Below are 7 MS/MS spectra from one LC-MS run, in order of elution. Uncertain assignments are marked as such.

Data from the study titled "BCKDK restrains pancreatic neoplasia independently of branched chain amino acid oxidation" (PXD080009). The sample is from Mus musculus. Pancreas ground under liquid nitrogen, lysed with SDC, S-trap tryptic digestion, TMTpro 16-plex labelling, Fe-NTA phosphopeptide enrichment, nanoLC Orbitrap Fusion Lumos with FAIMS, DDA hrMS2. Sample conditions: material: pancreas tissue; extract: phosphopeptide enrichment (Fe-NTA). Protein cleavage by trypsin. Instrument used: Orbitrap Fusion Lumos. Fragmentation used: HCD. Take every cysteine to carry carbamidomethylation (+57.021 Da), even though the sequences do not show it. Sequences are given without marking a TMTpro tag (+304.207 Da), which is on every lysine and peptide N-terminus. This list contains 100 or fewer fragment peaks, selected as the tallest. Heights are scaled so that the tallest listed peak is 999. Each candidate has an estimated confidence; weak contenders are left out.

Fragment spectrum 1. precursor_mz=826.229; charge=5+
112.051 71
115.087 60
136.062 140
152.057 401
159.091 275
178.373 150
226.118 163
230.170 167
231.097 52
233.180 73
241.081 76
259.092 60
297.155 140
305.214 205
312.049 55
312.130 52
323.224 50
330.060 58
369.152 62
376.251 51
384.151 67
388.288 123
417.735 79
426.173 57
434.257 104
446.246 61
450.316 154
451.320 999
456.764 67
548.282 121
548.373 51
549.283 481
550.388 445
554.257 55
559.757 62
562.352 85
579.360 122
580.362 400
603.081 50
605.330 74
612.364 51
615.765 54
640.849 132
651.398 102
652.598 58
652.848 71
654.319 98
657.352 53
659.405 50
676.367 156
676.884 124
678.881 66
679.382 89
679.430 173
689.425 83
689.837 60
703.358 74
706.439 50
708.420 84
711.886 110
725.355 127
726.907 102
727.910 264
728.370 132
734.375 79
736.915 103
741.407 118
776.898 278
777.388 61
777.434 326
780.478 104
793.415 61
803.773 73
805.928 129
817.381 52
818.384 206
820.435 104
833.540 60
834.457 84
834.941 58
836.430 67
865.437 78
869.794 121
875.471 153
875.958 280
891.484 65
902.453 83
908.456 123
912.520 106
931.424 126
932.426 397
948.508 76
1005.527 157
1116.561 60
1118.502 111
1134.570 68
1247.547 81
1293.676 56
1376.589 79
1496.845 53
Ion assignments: y(1)+ +K (451.320), y(2)+ +V (550.388), y(3)+ +E (679.430), y(4)+ +T (780.478), b(7)++ (612.364), b(8)++ +E (676.884), b(9)++ +E (741.407), b(10)++ +E (805.928), b(14)+++ (793.415), b(15)+++ +E (836.430), b(16)+++ +S (865.437), b(17)+++ +E (908.456), b(24)+++ (1116.561), b(12)-H3PO4++ (875.958), int. PQA (297.155), int. PQAAAD (554.257), int. PKE (659.405), intact tag (305.214)
Best hit: KAEGAGTEEEGT(ph)PKESEPQAAADATEVK 0.90; alternatively KAEGAGTEEEGTPKES(ph)EPQAAADATEVK 0.05
The site of the modification is ambiguous.

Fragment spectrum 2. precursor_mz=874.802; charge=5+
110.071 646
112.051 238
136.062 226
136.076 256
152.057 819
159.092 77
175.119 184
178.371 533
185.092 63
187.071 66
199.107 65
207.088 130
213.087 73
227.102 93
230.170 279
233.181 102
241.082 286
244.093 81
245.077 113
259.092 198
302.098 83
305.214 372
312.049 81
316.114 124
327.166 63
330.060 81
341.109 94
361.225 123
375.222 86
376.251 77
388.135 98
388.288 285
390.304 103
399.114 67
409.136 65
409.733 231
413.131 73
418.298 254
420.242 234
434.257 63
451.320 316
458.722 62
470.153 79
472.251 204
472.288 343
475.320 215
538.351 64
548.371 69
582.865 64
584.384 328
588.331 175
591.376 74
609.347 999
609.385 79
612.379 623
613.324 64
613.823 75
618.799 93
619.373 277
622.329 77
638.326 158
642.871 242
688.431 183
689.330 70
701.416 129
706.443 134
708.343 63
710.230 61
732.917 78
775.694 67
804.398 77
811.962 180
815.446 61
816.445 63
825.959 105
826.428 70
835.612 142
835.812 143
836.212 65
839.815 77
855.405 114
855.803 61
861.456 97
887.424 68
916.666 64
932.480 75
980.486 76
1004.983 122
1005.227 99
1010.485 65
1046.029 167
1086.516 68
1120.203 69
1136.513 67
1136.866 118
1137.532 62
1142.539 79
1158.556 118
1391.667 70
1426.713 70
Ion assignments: y(1)+ +R (175.119), y(4)+ +PIS (472.288), y(5)+ +H (609.347), y(8)++ +KQD (642.871), y(14)++ (1046.029), b(1)+ +I (418.298), b(2)+ +G (475.320), b(3)+ +H (612.379), b(4)++ +H (375.222), b(5)++ +S(ph) (458.722), b(5)-H3PO4++ (409.733), b(9)-H3PO4++ (618.799), a(1)+ (390.304), a(3)+ (584.384), imm. H (110.071), imm. Y (136.076), imm. W (159.092), intact tag (305.214)
Best hit: IGHHS(ph)TSDDS(ph)SAYRSVDEVNYWDKQDHPISR 0.20; alternatively IGHHS(ph)TSDDSS(ph)AYRSVDEVNYWDKQDHPISR 0.20; alternatively IGHHS(ph)TSDDSSAYRS(ph)VDEVNYWDKQDHPISR 0.20; alternatively IGHHS(ph)TSDDSSAY(ph)RSVDEVNYWDKQDHPISR 0.10
The site of the modification is ambiguous.

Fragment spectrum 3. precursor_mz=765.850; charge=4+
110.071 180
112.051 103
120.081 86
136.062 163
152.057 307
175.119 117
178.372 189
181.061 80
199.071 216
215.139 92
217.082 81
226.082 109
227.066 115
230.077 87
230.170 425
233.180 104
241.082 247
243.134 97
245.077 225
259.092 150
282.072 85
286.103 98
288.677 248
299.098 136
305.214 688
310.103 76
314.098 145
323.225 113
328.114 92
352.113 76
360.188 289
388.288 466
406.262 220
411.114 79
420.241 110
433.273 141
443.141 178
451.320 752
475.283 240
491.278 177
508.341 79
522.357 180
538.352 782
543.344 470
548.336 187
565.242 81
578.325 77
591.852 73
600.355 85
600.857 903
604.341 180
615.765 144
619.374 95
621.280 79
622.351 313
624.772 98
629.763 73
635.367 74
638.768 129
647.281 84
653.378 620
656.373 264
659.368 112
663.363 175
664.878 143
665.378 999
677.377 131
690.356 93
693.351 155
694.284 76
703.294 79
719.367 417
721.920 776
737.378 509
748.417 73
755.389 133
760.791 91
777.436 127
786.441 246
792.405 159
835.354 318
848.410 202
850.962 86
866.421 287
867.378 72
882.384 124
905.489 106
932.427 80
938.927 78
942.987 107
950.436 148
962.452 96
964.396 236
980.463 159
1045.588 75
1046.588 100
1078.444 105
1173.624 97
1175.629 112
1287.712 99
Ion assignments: y(1)+ +K (451.320), y(2)+ +S (538.352), y(3)+ +D (653.378), y(4)++ +K (543.344), y(5)++ +D (600.857), y(6)++ +E (665.378), y(7)++ +L (721.920), y(8)++ +E (786.441), y(9)++ +E (850.962), b(1)+ +T (406.262), b(4)+ +S(ph)FD (835.354), b(5)+ +E (964.396), b(6)+ +N (1078.444), y(3)-H2O+ (635.367), y(5)-H2O++ (591.852), y(6)-H2O++ (656.373), y(8)-H2O++ (777.436), y(11)-H3PO4++ (942.987), b(2)-H3PO4+ (475.283), b(3)-H3PO4+ (622.351), b(4)-H3PO4+ (737.378), b(5)-H3PO4+ (866.421), b(6)-H3PO4+ (980.463), int. EL-CO (215.139), int. DE-CO (217.082), int. DE-H2O (227.066), int. ND (230.077), int. EE-H2O (241.082), int. EL (243.134), int. DE (245.077), int. EE (259.092), int. DK (548.336), int. EDK-H2O (659.368), int. DKD (663.363), int. EDK (677.377), int. EDKD (792.405), imm. F (120.081), intact tag (305.214)
Best hit: TS(ph)FDENDS(ph)EELEDKDSK 0.98

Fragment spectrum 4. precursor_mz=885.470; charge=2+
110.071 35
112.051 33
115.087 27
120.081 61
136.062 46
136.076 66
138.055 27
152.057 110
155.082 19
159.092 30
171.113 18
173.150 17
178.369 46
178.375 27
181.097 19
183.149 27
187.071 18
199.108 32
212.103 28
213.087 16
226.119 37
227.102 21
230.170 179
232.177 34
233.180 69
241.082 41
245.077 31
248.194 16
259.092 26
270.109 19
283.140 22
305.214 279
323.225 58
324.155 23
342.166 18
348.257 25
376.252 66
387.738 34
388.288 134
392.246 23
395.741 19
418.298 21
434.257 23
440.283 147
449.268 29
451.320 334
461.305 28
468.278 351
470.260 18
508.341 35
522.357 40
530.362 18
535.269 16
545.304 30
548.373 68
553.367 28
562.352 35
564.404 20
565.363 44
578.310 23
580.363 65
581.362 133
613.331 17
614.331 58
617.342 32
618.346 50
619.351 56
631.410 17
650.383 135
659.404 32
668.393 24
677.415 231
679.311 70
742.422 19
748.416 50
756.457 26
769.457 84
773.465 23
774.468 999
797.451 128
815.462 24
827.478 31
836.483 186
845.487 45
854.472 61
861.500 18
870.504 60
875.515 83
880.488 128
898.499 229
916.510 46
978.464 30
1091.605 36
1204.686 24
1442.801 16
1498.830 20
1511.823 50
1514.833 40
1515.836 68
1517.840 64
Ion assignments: y(1)+ +K (451.320), y(2)+ +E (580.363), y(3)+ +P (677.415), y(4)+ +P (774.468), y(4)++ (387.738), y(5)+ +T (875.515), b(1)+ +Y (468.278), b(2)+ +L (581.362), y(2)-H2O+ (562.352), y(3)-H2O+ (659.404), y(4)-H2O+ (756.457), y(7)-H3PO4+ (1091.605), y(8)-H3PO4+ (1204.686), b(3)-H3PO4+ (650.383), b(4)-H3PO4+ (797.451), b(5)-H3PO4+ (898.499), b(5)-H2O+ (978.464), a(1)+ (440.283), a(2)+ (553.367), prec-H3PO4++ (836.483), int. TP-CO (171.113), int. TP-H2O (181.097), int. TP (199.108), int. PE (227.102), int. PPE (324.155), imm. F (120.081), imm. Y (136.076), intact tag (305.214)
Best hit: YLS(ph)FTPPEK 0.70; alternatively YLSFT(ph)PPEK 0.25
The site of the modification is ambiguous.

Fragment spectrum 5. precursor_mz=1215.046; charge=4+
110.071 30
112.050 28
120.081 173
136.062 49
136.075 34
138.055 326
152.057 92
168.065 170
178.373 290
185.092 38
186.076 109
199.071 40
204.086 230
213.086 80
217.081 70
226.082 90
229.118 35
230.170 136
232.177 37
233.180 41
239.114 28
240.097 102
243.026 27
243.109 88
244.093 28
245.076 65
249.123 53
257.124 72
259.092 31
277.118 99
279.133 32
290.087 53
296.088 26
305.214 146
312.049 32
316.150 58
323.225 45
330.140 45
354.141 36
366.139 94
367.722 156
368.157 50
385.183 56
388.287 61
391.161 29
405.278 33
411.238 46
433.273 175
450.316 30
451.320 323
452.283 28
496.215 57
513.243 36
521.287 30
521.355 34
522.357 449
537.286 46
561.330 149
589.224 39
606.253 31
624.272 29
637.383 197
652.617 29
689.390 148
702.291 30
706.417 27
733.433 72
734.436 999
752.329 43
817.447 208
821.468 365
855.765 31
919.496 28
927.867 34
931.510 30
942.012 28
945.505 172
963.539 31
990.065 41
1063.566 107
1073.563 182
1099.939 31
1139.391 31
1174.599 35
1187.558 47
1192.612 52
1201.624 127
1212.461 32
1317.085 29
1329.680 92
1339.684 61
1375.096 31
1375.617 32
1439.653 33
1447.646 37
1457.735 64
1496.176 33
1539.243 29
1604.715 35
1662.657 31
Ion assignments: y(1)+ +K (451.320), y(2)+ +A (522.357), y(3)+ +D (637.383), y(4)+ +P (734.436), y(4)++ (367.722), y(5)+ +S (821.468), y(5)++ (411.238), y(7)+ +NQ (1063.566), y(8)+ +E (1192.612), y(9)+ +F (1339.684), b(1)+ +Q (433.273), b(2)+ +Q (561.330), b(3)+ +Q (689.390), b(4)+ +Q (817.447), b(5)+ +Q (945.505), b(6)+ +Q (1073.563), b(7)+ +Q (1201.624), b(8)+ +Q (1329.680), b(9)+ +Q (1457.735), y(6)-H2O+ (931.510), y(8)-H2O+ (1174.599), a(1)+ (405.278), int. SP (185.092), int. SE-H2O (199.071), int. PD (213.086), int. SE (217.081), int. EN-H2O (226.082), int. EV (229.118), int. NQ (243.109), int. EN (244.093), int. ED (245.076), int. FE-CO (249.123), int. QQ (257.124), int. FE (277.118), int. SEV (316.150), int. NQS (330.140), int. QQQ (385.183), int. FEN (391.161), int. QQQQ (513.243), imm. H (110.071), imm. F (120.081), intact tag (305.214)
Best hit: QQQQQQQQQQQEQQHS(ph)S(ph)FEDELSEVFENQSPDAK 0.35; alternatively QQQQQQQQQQQEQQHS(ph)SFEDELS(ph)EVFENQSPDAK 0.30; alternatively QQQQQQQQQQQEQQHSS(ph)FEDELS(ph)EVFENQSPDAK 0.30
The site of the modification is ambiguous.

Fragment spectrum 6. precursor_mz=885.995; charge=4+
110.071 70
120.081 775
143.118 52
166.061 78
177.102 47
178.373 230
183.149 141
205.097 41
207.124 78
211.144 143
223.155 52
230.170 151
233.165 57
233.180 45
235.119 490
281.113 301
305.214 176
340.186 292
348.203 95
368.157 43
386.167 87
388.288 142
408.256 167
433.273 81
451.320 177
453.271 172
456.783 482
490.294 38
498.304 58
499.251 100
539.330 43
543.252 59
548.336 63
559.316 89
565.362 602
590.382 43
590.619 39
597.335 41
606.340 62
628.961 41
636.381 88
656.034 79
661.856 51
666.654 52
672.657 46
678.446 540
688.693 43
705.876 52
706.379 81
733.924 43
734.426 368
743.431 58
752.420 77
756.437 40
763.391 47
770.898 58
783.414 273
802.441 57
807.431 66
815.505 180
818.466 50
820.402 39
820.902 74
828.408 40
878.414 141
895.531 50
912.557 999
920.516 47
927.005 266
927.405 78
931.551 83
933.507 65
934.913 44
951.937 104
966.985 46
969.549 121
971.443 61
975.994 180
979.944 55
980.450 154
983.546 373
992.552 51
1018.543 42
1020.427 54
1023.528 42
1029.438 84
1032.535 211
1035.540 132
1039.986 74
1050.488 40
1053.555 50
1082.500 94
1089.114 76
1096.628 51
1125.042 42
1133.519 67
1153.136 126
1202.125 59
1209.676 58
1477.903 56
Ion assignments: y(1)+ +K (451.320), y(2)+ +N (565.362), y(3)+ +I (678.446), y(4)+ +H (815.505), y(4)++ (408.256), y(5)+ +P (912.557), y(5)++ (456.783), y(10)+ (1477.903), b(1)+ +Q (433.273), b(2)+ +G (490.294), b(7)+ (1133.519), b(8)++ +K (783.414), b(12)++ (975.994), b(13)++ +I (1032.535), b(16)++ +PIE (1202.125), y(2)-NH3+ (548.336), y(5)-NH3+ (895.531), b(3)-H3PO4+ (559.316), b(4)-H3PO4+ (706.379), b(5)-H3PO4+ (807.431), b(6)-H3PO4+ (920.516), b(7)-H3PO4+ (1035.540), b(8)-H3PO4++ (734.426), b(12)-H3PO4++ (927.005), b(12)-H2O++ (966.985), b(13)-H3PO4++ (983.546), b(13)-H2O++ (1023.528), b(16)-H3PO4++ (1153.136), b(17)-H3PO4++ (1209.676), int. IP-CO (183.149), int. PH-CO (207.124), int. IP (211.144), int. PH (235.119), int. PIE (340.186), int. IPH (348.203), int. PSSN (386.167), int. IPIE (453.271), int. PSSNI (499.251), imm. H (110.071), imm. F (120.081), intact tag (305.214)
Best hit: QGS(ph)FTIDKPSSNIPIELIPHINK 0.95; alternatively QGSFT(ph)IDKPSSNIPIELIPHINK 0.05
The site of the modification is ambiguous.

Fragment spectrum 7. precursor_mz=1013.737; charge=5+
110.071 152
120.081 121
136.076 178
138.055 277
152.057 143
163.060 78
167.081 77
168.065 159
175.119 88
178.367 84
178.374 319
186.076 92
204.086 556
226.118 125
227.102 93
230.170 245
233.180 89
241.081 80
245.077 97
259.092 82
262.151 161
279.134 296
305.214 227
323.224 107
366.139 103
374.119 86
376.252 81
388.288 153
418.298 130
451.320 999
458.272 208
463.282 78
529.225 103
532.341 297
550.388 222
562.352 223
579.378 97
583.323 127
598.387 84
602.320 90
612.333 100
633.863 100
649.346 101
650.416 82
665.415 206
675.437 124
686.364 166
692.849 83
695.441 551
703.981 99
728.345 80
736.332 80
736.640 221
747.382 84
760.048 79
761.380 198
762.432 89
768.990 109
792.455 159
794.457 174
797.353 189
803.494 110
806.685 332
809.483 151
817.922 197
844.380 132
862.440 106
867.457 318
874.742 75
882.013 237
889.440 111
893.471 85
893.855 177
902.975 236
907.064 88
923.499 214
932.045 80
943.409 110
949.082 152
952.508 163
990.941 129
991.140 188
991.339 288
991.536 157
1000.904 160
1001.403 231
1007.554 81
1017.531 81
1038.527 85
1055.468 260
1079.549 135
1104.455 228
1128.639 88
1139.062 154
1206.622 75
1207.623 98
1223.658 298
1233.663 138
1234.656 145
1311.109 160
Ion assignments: y(1)+ +K (451.320), y(2)+ +Q (579.378), y(3)+ +A (650.416), y(8)+ (1233.663), y(10)++ +PK (882.013), b(1)+ +I (418.298), b(2)+ +N (532.341), b(4)+ +PY (792.455), b(5)+ +M (923.499), y(2)-NH3+ (562.352), b(7)-H3PO4+ (1079.549), imm. H (110.071), imm. Y (136.076), intact tag (305.214), y(8)+ M+1 (1234.656)
Best hit: INPYMSS(ph)PCHIEMILTEKEQIVPKPEEEVAQK 0.70; alternatively INPYMS(ph)SPCHIEMILTEKEQIVPKPEEEVAQK 0.15
The site of the modification is ambiguous.